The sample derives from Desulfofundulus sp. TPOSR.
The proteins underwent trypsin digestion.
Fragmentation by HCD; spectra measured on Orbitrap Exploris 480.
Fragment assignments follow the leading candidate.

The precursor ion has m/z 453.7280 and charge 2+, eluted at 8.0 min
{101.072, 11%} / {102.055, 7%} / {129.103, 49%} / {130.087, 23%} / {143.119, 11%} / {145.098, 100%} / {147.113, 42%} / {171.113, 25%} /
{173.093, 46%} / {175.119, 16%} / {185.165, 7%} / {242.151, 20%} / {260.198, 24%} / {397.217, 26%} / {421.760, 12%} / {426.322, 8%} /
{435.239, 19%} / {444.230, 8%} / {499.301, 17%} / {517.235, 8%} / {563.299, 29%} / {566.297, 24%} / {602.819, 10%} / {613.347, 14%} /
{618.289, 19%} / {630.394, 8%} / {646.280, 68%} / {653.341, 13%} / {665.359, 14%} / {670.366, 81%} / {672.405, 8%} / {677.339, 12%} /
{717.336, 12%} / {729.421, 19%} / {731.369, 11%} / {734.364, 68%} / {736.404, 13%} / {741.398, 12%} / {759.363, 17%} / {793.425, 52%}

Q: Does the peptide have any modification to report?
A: Yes, this peptide has oxidation on M8.

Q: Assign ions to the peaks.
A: 175.12: y1 +R, 435.24: y3 +LM[Oxidation], 563.30: y5 +GA, 677.34: y6 +N, 734.36: y7 +G, 173.09: b2 +TA, 499.30: y5-CH4SO, 613.35: y6-CH4SO, 670.37: y7-CH4SO, 717.34: y7-NH3, 741.40: y8-CH4SO, 145.10: a2, 242.15: int. GAL

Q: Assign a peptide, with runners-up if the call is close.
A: TAGNGALM[Oxidation]R
Confidence in the match: 0.99

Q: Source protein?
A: ADP-ribosylglycohydrolase family protein (GFC01_05990, A0A6N7IPD1, Desulfofundulus thermobenzoicus), residues 186 to 194; it is shared, with other genes numbering 1.

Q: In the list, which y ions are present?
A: y1, y3, y5, y6 and y7.

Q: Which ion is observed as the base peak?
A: Ion a2 is the peak at m/z 145.098: the first 2 residues (TA), charge 1+, minus CO.